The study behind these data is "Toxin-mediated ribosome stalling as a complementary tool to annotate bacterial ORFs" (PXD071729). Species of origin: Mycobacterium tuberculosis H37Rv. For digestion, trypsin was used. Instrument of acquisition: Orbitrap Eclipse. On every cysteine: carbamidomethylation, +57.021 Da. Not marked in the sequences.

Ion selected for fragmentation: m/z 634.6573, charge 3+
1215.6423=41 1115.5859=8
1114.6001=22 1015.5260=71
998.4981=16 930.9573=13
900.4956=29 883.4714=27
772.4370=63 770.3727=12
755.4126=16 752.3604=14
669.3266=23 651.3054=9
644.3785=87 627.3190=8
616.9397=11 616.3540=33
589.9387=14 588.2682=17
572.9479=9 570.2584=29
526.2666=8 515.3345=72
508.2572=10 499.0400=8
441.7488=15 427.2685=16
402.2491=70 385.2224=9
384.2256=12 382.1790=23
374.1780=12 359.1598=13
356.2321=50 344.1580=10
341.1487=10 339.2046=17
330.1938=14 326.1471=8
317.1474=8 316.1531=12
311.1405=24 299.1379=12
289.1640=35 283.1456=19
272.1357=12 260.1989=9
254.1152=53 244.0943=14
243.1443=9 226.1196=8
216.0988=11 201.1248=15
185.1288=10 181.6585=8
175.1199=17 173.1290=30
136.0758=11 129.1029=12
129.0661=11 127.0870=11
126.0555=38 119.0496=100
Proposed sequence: (+42.01)-TQSQTVTVDQQEILNR
Confidence: secure, 99%
PTMs: acetylation on the N-terminus; Molecular formula: C78H132N24O31; Precursor error: +0.5 ppm; Share of listed intensity explained: 61%; Backbone bonds with an ion: 12 of 15; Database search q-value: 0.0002; Protein: ESX-1 secretion-associated protein EspB (espB, P9WJD9); Residues: 2-17; Organism: Mycobacterium tuberculosis
Matched peaks: y(5) = 644.3785, y(4) = 515.3345, y(8) = 1015.5260, y(3) = 402.2491, y(6) = 772.4370, b(2)-H2O = 254.1152, y(10) = 1215.6423, y(2) = 289.1640, internal TV-CO = 173.1290, b(5)-H2O = 570.2584, y(7) = 900.4956, y(7)-NH3 = 883.4714, b(6)-H2O = 669.3266, y(9) = 1114.6001, y(1) = 175.1199, b(5) = 588.2682, y(8)-NH3 = 998.4981, y(6)-NH3 = 755.4126, y(7)-H2O²⁺ = 441.7488, internal TV = 201.1248, internal DQ = 244.0943, b(3) = 359.1598, y(2)-NH3 = 272.1357, internal SQT-H2O = 299.1379, internal TVD = 316.1531, b(7)-H2O = 770.3727, internal QS = 216.0988, b(3)-H2O = 341.1487, internal QSQ = 344.1580, y(3)-NH3 = 385.2224, internal SQT = 317.1474, internal QSQ-H2O = 326.1471